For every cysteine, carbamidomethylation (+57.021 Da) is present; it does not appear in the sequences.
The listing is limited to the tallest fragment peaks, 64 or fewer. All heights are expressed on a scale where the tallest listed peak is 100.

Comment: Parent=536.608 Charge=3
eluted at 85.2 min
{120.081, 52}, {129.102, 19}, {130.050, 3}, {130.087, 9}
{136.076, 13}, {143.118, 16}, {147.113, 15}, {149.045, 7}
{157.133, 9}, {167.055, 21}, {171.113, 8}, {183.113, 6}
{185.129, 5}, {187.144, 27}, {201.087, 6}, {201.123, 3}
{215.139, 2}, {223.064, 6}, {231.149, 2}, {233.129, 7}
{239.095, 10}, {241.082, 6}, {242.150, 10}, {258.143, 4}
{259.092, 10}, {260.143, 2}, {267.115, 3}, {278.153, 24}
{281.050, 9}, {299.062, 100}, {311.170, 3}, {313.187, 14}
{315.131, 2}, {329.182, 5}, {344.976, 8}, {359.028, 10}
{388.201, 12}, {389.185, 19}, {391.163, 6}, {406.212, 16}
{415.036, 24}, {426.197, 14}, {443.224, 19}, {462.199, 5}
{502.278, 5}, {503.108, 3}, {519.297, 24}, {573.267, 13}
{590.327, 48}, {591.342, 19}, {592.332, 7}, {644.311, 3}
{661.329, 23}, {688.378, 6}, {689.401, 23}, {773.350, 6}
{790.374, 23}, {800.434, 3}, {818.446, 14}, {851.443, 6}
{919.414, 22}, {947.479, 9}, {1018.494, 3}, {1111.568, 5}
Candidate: KAENFAEEVALQMK
P(correct): 99%
Modified residues: none
Chemical formula: C70H114N18O23S
Calculated mass: 1606.8025 Da
Explained intensity: 62%
Protein: Elongation factor Ts (tsf, P55975)
Residues: 342-355
Taxon: Helicobacter pylori
Observed mass: 1606.802 Da
Residues whose order the peaks leave open: K1-E3, F5-A6
Peak labels:
{120.081, 52} "imm F", {129.102, 19} "y1-H2O", {130.050, 3} "unassigned", {130.087, 9} "y1-NH3"
{136.076, 13} "unassigned", {143.118, 16} "int(VA-CO)", {147.113, 15} "y1", {149.045, 7} "unassigned"
{157.133, 9} "int(AL-CO)", {167.055, 21} "unassigned", {171.113, 8} "int(VA)", {183.113, 6} "b2-NH3"
{185.129, 5} "int(AL)", {187.144, 27} "unassigned", {201.087, 6} "int(AE)", {201.123, 3} "unassigned"
{215.139, 2} "unassigned", {223.064, 6} "unassigned", {231.149, 2} "unassigned", {233.129, 7} "unassigned"
{239.095, 10} "unassigned", {241.082, 6} "int(EE-H2O)", {242.150, 10} "int(LQ)", {258.143, 4} "unassigned"
{259.092, 10} "int(EE)", {260.143, 2} "y2-H2O", {267.115, 3} "unassigned", {278.153, 24} "y2"
{281.050, 9} "unassigned", {299.062, 100} "unassigned", {311.170, 3} "b3-H2O", {313.187, 14} "int(ALQ)"
{315.131, 2} "int(AEN)", {329.182, 5} "b3", {344.976, 8} "unassigned", {359.028, 10} "unassigned"
{388.201, 12} "y3-H2O", {389.185, 19} "y3-NH3", {391.163, 6} "int(ENF)", {406.212, 16} "y3"
{415.036, 24} "unassigned", {426.197, 14} "b4-NH3", {443.224, 19} "b4", {462.199, 5} "int(AENF)"
{502.278, 5} "unassigned", {503.108, 3} "unassigned", {519.297, 24} "y4", {573.267, 13} "b5-NH3"
{590.327, 48} "y5", {591.342, 19} "unassigned", {592.332, 7} "unassigned", {644.311, 3} "unassigned"
{661.329, 23} "b6", {688.378, 6} "unassigned", {689.401, 23} "y6", {773.350, 6} "b7-NH3"
{790.374, 23} "b7", {800.434, 3} "y7-H2O", {818.446, 14} "y7", {851.443, 6} "unassigned"
{919.414, 22} "b8", {947.479, 9} "y8", {1018.494, 3} "b9", {1111.568, 5} "unassigned"

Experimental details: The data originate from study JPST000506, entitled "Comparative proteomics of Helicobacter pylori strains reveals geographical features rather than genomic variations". Digestion enzyme: trypsin.